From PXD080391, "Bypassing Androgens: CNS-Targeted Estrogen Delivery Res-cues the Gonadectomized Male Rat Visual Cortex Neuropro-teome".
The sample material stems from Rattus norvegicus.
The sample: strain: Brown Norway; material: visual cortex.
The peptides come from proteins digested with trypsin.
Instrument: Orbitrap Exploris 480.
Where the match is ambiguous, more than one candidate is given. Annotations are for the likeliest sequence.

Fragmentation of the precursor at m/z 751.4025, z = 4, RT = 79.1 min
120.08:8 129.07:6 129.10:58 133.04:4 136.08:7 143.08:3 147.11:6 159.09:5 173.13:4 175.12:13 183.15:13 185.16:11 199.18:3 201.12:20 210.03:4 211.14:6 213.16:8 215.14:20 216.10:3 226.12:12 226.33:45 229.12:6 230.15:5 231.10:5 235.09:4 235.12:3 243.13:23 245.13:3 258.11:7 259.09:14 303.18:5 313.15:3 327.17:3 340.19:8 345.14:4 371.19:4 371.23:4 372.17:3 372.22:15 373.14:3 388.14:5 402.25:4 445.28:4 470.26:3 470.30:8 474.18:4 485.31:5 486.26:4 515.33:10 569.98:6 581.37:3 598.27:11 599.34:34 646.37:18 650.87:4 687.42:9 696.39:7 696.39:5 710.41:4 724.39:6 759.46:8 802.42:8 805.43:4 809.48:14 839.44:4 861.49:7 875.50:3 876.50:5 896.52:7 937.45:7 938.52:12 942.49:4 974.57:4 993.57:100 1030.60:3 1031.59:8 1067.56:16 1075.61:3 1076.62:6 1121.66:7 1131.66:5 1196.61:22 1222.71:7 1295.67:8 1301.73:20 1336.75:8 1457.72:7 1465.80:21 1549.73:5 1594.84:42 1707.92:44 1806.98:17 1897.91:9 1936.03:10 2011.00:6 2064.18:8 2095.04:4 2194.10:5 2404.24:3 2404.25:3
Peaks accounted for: y1 175.12, int. PL-CO 183.15, int. VI-CO 185.16, a2 201.12, int. PL 211.14, int. VI 213.16, int. LE-CO 215.14, int. NT 216.10, b2 229.12, int. TK 230.15, int. EE-CO 231.10, int. PH 235.12, int. LE 243.13, int. IM 245.13, int. EE 259.09, y2 303.18, b3-NH3 340.19, int. ENT 345.14, int. KLE 371.23, int. LEE 372.17, int. EEN 373.14, int. EEE 388.14, y3 402.25, b4 470.30, int. EENT 474.18, y4 515.33, y14+++ 569.98, int. PLEEE 598.27, b5 599.34, y5 646.37, b6 696.39, y12-H2O++ 724.39, y6 759.46, b7 809.48, y7 896.52, b8 938.52, y8 993.57, b9 1067.56, y9 1121.66, b10 1196.61, y10 1222.71, b11 1295.67, y11 1336.75, y12 1465.80, y13 1594.84, y14 1707.92, y15 1806.98, y16 1936.03, y18 2194.10, y20 2404.25
Best candidate: DLKLEPLEEEVIEENTKPHIMLVQR
Confidence: 99%
Formula: C132H220N34O43S; Monoisotopic mass: 3001.5794 Da; Precursor error: +0.5 ppm; Matched intensity: 63%; Cleavages seen: 22 of 24; From protein: N-terminal EF-hand calcium-binding protein 1 (Necab1, Q9ESB5); Taxon: Rattus norvegicus
Likely also present: LSPQSIYNLLPQK [z=2] - y1 147.11, y3 372.22, y4 485.31, y7 875.50, y9 1075.61